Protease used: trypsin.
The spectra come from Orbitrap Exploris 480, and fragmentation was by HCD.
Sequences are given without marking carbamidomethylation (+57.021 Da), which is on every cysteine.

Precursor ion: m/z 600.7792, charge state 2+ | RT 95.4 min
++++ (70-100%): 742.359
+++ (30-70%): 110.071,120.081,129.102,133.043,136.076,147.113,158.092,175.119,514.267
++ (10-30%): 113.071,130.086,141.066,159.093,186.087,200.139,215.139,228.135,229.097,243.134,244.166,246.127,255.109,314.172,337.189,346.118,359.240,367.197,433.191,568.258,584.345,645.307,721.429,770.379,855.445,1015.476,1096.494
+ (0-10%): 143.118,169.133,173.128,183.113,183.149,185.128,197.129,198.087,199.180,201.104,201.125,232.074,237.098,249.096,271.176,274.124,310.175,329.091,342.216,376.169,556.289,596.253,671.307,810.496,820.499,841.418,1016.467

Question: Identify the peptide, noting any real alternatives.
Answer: NACLPMFGYK
Estimated probability: 0.99
Other contenders: none

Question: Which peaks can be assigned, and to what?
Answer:
147.11,y1+
310.18,y2+
367.20,y3+
514.27,y4+
645.31,y5+
742.36,y6+
855.45,y7+
1015.48,y8+
186.09,b2+
346.12,b3+
129.10,y1-H2O+
130.09,y1-NH3+
329.09,b3-NH3+
158.09,a2+
232.07,internal AC
246.13,internal CL-CO
274.12,internal CL
376.17,internal PMF
433.19,internal PMFG
596.25,internal PMFGY
120.08,immonium F
133.04,immonium C(cam)
136.08,immonium Y

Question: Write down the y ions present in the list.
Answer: y1, y2, y3, y4, y5, y6, y7 and y8.